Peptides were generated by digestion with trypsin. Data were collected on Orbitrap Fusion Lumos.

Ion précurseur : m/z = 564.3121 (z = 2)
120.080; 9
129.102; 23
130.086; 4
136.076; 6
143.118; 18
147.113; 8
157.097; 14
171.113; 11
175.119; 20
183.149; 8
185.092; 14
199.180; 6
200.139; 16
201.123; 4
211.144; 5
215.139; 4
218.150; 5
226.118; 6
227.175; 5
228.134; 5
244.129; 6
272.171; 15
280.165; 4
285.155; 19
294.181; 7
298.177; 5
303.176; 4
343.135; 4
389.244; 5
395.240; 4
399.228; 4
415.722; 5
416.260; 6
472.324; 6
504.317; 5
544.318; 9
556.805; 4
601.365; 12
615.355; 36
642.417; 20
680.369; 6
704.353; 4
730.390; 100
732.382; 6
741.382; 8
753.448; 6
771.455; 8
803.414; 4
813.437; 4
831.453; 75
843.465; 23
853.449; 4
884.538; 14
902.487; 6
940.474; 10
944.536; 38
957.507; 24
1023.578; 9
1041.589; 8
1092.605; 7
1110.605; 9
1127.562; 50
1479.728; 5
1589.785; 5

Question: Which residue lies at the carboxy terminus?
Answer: Arginine, i.e. R.

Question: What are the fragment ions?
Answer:
* 615.36 = y(5)
* 957.51 = y(8)
* 843.47 = y(7)
* 175.12 = y(1)
* 285.16 = b(3)
* 143.12 = a(2)
* 171.11 = b(2)
* 940.47 = y(8)-NH3
* 544.32 = y(4)
* 416.26 = y(3)
* 303.18 = y(2)

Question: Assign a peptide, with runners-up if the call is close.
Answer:
  GLNIDAQLQR | 99%
Likely interfering peptide: SPLTEEVVVR/2 at m/z 564.82, with b(2) 185.09, b(3) 298.18, y(4) 472.32, y(5) 601.37, y(7) 831.45, y(8) 944.54, y(9) 1041.59